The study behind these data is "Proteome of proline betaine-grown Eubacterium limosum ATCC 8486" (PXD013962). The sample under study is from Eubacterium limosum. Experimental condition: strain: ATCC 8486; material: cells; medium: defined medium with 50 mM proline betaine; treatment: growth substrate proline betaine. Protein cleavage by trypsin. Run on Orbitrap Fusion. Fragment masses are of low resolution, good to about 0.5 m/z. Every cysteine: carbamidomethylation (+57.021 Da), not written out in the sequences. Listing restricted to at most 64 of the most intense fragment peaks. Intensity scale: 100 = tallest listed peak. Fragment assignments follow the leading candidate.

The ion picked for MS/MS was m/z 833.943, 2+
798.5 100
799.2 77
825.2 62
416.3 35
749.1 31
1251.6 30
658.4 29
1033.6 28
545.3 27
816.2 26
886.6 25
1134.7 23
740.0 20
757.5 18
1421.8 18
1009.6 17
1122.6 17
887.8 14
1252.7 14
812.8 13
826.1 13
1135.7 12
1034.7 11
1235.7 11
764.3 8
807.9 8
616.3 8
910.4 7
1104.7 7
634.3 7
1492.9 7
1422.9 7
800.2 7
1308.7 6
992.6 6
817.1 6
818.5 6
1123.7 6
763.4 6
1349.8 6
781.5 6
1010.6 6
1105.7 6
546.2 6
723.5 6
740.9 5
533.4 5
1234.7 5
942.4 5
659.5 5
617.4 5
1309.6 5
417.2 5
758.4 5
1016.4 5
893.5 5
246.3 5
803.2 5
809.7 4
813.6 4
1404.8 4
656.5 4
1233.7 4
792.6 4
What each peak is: 246.3 is y2 | 416.3 is y4 | 417.2 is y4 iso1 | 533.4 is b5 | 545.3 is y5 | 546.2 is y5 iso1 | 616.3 is b6-H2O | 634.3 is b6 | 658.4 is y6 | 659.5 is y6 iso1 | 740.0 is y13-H2O 2+ | 749.1 is y13 2+ | 757.5 is y7 | 758.4 is y7 iso1 | 763.4 is b7-H2O | 764.3 is b7-NH3 | 781.5 is b7 | 798.5 is y14 2+ | 825.2 is parent-H2O 2+ | 886.6 is y8 | 893.5 is b8-NH3 | 910.4 is b8 | 992.6 is b9-NH3 | 1009.6 is b9 | 1010.6 is b9 iso1 | 1033.6 is y9 | 1034.7 is y9 iso1 | 1104.7 is b10-H2O | 1122.6 is b10 | 1123.7 is b10 iso1 | 1134.7 is y10 | 1135.7 is y10 iso1 | 1233.7 is b11-H2O | 1234.7 is b11-NH3 | 1235.7 is y11 | 1251.6 is b11 | 1252.7 is b11 iso1 | 1308.7 is b12 | 1309.6 is b12 iso1 | 1349.8 is y12 | 1404.8 is b13-NH3 | 1421.8 is b13 | 1422.9 is b13 iso1 | 1492.9 is b14
Peptide: AVFNTTFEVLEGLAR - confident, 99%
Chemical formula: C76H119N19O23
Explained intensity: 75%
Source protein: Isoleucine--tRNA ligase (ileS, A0AAC9W1N0)
Residues: 744-758
Measured neutral mass: 1665.871 Da
Stretches of unproven order: none